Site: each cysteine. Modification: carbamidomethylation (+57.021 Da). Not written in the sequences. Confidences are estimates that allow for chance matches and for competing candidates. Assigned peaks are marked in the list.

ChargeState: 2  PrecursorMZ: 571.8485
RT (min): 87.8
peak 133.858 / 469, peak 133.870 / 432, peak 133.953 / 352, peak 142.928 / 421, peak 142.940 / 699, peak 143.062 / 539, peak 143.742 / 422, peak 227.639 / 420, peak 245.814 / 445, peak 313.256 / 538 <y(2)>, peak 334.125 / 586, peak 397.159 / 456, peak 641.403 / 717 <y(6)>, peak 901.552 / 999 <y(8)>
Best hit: QIFLGGVDK[Label:2H(4)]R[Label:13C(6)] - low

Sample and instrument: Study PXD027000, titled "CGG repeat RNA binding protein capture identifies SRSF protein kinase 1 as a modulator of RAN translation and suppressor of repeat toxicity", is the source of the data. Organism(s): Homo sapiens. Enzyme: trypsin. Recorded with HCD fragmentation (instrument: Orbitrap Fusion).